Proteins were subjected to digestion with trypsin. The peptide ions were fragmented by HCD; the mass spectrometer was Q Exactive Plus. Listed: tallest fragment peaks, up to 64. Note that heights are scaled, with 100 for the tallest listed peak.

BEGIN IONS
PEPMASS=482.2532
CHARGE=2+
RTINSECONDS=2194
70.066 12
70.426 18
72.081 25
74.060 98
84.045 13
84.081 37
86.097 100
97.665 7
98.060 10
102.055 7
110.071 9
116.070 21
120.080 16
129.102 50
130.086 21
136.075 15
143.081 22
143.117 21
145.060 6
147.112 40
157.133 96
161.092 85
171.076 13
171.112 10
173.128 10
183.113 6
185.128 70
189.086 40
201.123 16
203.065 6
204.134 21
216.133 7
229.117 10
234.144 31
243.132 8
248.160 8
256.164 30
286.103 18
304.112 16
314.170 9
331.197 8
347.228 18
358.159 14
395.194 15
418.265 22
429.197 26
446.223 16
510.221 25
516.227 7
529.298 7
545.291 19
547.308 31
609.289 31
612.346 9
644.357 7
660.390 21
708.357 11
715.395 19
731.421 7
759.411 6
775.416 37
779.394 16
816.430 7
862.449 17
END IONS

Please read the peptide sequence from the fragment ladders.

A neutral mass of 962.492 Da follows from the precursor at m/z 482.2532 with charge 2+.

From a start of water plus a proton (19.018), the y ions read from the C-terminal end:
y1 147.112: +128.094 = K
y2 234.144: +87.032 = S
y3 347.228: +113.084 = L/I
y4 418.265: +71.037 = A
y5 547.308: +129.043 = E
y6 660.390: +113.082 = L/I
y7 775.416: +115.026 = D
y8 862.449: +87.033 = S
Step from the final y ion to the whole peptide (MH+): 101.05 = T

In the b series, reading runs from the N-terminus and begins at a proton (1.007):
b2 189.086: +188.079 = tentatively G + M, or S + T, order unknown
b3 304.112: +115.026 = D

For the matched peptide, TSDIEALSK, the calculated mass is 962.492 Da. These steps cannot tell L from I.

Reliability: very strong, 99%
Ions assigned: a1+ at 74.06 | immonium E-H2O at 84.05 | immonium K-NH3 at 84.08 | immonium L/I at 86.10 | immonium E at 102.06 | y1-H2O+ at 129.10 | y1-NH3+ at 130.09 | y1+ at 147.11 | int(AL-CO) at 157.13 | a2+ at 161.09 | b2-H2O+ at 171.08 | int(AL) at 185.13 | b2+ at 189.09 | y4-NH3++ at 201.12 | int(SD) at 203.07 | y2-H2O+ at 216.13 | int(DI) at 229.12 | y2+ at 234.14 | int(IE) at 243.13 | b3-H2O+ at 286.10 | b3+ at 304.11 | int(IEA) at 314.17 | y3+ at 347.23 | int(DIE) at 358.16 | y4+ at 418.27 | int(DIEA) at 429.20 | y5-H2O+ at 529.30 | y5+ at 547.31 | y6+ at 660.39 | y7+ at 775.42 | y8+ at 862.45